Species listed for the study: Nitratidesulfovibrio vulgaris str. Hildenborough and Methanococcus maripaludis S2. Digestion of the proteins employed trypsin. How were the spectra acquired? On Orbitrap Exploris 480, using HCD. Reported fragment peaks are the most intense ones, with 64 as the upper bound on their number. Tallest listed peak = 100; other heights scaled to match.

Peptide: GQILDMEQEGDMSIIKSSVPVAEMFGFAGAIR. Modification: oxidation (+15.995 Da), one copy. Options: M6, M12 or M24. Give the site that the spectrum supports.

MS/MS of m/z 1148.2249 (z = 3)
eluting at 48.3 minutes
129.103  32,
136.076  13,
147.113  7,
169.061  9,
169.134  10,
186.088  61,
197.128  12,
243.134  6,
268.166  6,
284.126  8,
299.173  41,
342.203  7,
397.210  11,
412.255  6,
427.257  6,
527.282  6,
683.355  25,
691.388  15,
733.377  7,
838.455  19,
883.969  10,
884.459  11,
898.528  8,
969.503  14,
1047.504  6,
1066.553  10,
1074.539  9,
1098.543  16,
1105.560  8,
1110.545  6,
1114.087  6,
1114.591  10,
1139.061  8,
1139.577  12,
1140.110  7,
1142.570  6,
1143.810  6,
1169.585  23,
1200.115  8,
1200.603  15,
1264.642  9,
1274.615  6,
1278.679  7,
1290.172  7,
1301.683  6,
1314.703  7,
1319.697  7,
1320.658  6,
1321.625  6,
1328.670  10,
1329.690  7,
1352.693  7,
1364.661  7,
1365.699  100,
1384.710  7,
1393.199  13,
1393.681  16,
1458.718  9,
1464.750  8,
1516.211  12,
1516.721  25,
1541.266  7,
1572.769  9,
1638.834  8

Modification at M12 explains y24(2+) at 1264.642, y25(2+) at 1328.670 and y26(2+) at 1393.199; modification at M6 does not. Evidence: y13(2+) at 683.355, y11 at 1169.585 and y13 at 1365.699. Fits M12. Does not fit M24. site: M12 | peptide: GQILDMEQEGDM[+15.9949]SIIKSSVPVAEMFGFAGAIR.

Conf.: high
Marked peaks:
169.061 b2-NH3
169.134 int(VP-CO)
186.088 b2
197.128 int(VP)
268.166 int(PVA)
299.173 b3
342.203 int(ILD)
397.210 int(PVAE)
412.255 b4
527.282 b5
683.355 y13(2+)
691.388 y7
838.455 y8
883.969 y17(2+)
969.503 y9
1098.543 y10
1105.560 y21-NH3(2+)
1114.087 y21(2+)
1114.591 y21(2+)+i
1142.570 p-NH3(3+)
1169.585 y11
1200.115 y23(2+)
1264.642 y24(2+)
1328.670 y25(2+)
1365.699 y13
1393.199 y26(2+)
1458.718 y27(2+)
1464.750 y14
1516.211 y28(2+)
1516.721 y28(2+)+i
1572.769 y29(2+)
1638.834 y16